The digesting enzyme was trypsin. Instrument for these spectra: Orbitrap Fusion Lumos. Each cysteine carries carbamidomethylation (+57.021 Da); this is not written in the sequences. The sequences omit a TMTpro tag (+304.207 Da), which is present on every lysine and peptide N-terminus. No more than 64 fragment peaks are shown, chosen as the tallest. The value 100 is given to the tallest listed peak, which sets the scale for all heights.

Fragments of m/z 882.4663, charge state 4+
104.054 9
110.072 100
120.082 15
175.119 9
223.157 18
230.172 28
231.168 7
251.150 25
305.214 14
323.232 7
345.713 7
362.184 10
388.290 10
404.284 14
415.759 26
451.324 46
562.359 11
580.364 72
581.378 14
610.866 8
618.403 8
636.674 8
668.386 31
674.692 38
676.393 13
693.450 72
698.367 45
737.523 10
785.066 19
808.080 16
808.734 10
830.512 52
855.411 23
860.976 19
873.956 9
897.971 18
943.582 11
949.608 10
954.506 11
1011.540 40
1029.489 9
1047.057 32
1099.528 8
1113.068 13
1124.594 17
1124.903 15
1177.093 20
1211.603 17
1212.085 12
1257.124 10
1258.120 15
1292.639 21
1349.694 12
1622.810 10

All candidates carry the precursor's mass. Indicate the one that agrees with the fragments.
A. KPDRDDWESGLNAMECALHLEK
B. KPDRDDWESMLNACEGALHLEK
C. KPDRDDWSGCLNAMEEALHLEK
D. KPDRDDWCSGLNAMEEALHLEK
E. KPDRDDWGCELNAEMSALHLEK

A, which is KPDRDDWESGLNAMECALHLEK. Matches among the b and y ions: 21 for A, 12 for B, 12 for C, 12 for D and 12 for E.

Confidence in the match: high
Fragment matches: 451.324: y1 | 580.364: y2 | 693.450: y3 | 830.512: y4 | 415.759: y4^2 | 943.582: y5 | 737.523: b1 | 949.608: b3 | 610.866: b5^2 | 668.386: b6^2 | 897.971: b10^2 | 954.506: b11^2 | 636.674: b11^3 | 1011.540: b12^2 | 674.692: b12^3 | 1047.057: b13^2 | 698.367: b13^3 | 1177.093: b15^2 | 785.066: b15^3 | 1257.124: b16^2 | 1292.639: b17^2 | 562.359: y2-18 | 223.157: internal LH-28 | 251.150: internal LH | 104.054: Imm-M | 110.072: Imm-H | 305.214: cleaved tag